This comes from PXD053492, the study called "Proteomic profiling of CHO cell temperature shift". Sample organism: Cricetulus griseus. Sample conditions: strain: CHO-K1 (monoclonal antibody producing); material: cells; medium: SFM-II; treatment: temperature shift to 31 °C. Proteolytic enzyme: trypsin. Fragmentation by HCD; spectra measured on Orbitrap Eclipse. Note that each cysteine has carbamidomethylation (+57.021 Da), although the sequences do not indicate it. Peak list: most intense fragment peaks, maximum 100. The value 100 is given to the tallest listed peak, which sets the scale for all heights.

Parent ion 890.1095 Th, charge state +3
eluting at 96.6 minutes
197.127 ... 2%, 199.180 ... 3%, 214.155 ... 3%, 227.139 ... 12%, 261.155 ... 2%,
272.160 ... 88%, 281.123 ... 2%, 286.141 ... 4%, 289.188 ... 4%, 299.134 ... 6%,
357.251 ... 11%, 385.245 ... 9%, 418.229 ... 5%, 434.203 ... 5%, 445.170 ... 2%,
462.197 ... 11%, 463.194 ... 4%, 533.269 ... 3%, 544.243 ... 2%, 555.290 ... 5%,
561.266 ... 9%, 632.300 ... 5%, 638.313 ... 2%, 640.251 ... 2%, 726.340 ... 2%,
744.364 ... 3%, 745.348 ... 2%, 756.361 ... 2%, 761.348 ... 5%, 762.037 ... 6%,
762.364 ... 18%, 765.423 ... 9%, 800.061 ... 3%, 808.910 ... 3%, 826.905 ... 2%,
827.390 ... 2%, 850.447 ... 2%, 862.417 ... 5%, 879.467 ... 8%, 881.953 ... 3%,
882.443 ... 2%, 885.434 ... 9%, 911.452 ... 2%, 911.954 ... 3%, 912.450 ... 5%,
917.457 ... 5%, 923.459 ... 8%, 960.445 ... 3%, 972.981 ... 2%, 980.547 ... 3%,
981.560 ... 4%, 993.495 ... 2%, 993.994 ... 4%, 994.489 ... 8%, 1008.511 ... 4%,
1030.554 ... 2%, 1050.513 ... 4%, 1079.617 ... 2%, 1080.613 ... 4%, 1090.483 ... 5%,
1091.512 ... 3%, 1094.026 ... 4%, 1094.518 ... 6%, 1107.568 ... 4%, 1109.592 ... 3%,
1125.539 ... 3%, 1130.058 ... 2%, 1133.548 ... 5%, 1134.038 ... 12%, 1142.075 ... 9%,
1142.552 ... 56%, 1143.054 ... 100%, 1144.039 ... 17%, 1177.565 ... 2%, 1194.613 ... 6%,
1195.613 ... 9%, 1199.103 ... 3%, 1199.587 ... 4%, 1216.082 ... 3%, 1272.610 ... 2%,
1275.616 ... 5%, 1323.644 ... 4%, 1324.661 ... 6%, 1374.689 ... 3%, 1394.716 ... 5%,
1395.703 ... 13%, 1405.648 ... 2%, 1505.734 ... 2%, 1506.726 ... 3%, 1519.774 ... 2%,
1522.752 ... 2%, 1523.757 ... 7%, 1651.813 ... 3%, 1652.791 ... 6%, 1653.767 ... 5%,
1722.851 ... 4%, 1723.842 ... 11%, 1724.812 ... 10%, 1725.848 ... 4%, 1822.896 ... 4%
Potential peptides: {"TGLIPSNYVAEQ(+0.98)AESIDNPLHEAAK": "70%"}
Measured neutral mass: 2667.307 Da
Identified fragments: 272.160 is b3+; 289.188 is y3+; 357.251 is a4+; 385.245 is b4+; 418.229 is y4+; 555.290 is y5+; 762.364 is y14++; 765.423 is y7+; 826.905 is y15++; 862.417 is y16++; 879.467 is y8+; 911.954 is y17++; 912.450 is y17++ M+1; 993.495 is y18++; 993.994 is y18++ M+1; 994.489 is y9+; 1050.513 is y19++; 1094.026 is y20++; 1094.518 is y20++ M+1; 1107.568 is y10+; 1133.548 is y21-H2O++; 1134.038 is y21-NH3++; 1142.552 is y21++; 1143.054 is y21++ M+1; 1177.565 is y11-NH3+; 1194.613 is y11+; 1199.103 is y22++; 1275.616 is y24-NH3++; 1323.644 is y12+; 1394.716 is y13+; 1505.734 is y14-H2O+; 1506.726 is y14-NH3+; 1523.757 is y14+; 1652.791 is y15+; 1723.842 is y16+; 1822.896 is y17+